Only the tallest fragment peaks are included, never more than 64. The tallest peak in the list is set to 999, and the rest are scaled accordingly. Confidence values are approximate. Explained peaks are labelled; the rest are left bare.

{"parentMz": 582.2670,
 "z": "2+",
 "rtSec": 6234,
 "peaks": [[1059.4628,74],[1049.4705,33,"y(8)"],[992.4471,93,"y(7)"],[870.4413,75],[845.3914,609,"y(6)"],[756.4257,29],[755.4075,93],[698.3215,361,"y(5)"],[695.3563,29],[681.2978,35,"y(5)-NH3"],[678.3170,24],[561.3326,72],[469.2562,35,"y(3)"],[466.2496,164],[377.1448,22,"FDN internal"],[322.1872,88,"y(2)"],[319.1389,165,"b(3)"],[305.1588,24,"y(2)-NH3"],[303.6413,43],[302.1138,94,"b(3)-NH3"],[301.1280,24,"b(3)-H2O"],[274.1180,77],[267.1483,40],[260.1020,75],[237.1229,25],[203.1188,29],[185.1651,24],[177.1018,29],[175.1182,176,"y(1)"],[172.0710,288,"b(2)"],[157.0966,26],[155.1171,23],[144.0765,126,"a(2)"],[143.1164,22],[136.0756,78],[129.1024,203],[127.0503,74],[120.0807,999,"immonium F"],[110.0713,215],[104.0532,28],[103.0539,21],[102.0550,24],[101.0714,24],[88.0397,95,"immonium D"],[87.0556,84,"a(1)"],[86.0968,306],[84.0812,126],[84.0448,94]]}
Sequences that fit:
- NGFFDNFFR | 99%
Mods: none
Bonds covered: 7 of 8
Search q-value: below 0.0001
Neutral mass: 1162.519 Da

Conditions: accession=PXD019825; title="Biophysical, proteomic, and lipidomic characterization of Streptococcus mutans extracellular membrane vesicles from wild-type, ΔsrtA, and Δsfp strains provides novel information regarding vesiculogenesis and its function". Sample origin: Streptococcus mutans serotype C. Conditions of this sample: material: cytoplasmic membrane; medium: Terleckyj defined medium; genotype: sfp deletion. The protease here was trypsin. Spectra from Q Exactive HF.